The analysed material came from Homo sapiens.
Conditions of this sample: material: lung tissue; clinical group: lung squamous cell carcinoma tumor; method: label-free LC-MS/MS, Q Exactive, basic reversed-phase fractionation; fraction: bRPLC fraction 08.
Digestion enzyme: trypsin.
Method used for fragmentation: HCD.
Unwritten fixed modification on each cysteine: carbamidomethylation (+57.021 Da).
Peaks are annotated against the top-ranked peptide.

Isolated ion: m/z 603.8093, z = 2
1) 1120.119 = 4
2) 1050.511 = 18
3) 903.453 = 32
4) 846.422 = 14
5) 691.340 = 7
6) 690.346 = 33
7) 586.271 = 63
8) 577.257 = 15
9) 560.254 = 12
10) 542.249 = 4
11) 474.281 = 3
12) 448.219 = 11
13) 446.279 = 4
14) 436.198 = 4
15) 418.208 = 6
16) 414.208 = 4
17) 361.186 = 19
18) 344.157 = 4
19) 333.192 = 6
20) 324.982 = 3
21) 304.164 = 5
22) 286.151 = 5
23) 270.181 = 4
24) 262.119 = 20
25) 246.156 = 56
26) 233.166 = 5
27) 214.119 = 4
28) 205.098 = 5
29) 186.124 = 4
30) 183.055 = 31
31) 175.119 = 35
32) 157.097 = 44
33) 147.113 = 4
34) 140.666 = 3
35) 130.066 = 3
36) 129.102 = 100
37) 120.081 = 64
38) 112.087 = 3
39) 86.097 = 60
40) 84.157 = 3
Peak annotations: 175.119 y1 +R, 246.156 y2 +A, 448.219 y4 +SD, 577.257 y5 +E, 690.346 y6 +L, 903.453 y9 +GGV, 1050.511 y10 +F, 157.097 b1 +(+43.01)-I, 304.164 b2 +F, 361.186 b3 +G, 418.208 b4 +G, 344.157 y3-NH3, 286.151 b2-H2O, 129.102 a1, 333.192 a3, 205.098 internal FG, 214.119 internal GGV, 262.119 internal FGG, 270.181 internal GVL, 86.097 immonium L/I, 112.087 immonium R-NH3, 120.081 immonium F
Leading candidate: (+43.01)-IFGGVLESDAR - near certain
Mods: carbamylation on the N-terminus
Precursor error: -0.0 ppm
Share of listed intensity explained: 76%
Backbone bonds with an ion: 9 of 10
Source protein: HCLS1-associated protein X-1 (HAX1, O00165)
Residues: 140-150
Species: Homo sapiens
Measured neutral mass: 1205.604 Da